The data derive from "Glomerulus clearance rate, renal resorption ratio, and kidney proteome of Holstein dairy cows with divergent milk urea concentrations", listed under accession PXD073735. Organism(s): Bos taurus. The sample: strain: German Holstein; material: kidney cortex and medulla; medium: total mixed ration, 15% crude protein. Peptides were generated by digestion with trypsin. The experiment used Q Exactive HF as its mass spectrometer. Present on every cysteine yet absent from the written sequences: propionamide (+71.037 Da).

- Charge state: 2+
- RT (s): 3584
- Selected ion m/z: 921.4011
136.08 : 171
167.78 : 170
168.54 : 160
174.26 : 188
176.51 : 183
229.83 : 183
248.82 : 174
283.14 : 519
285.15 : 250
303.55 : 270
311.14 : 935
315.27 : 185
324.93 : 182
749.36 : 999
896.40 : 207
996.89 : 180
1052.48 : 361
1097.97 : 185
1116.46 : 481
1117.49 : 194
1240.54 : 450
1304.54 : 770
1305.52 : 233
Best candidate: YFVQGMGYM(ox)PSASMTR
Certainty: strong
Modified residues: oxidation on M9 | Calculated mass: 1840.7946 Da | Intensity explained: 64% | Bonds covered: 5 of 15 | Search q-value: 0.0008 | Neutral mass: 1840.788 Da | Residues the ladder does not order: Y1-F2, V3-Q4, G5-M6, G7-Y8, P10-R16
Ion assignments: {"749.36": "y7", "896.40": "y8", "1116.46": "y10", "1304.54": "y12", "311.14": "b2", "1052.48": "y10-CH4SO", "1240.54": "y12-CH4SO", "283.14": "a2", "136.08": "Y immonium"}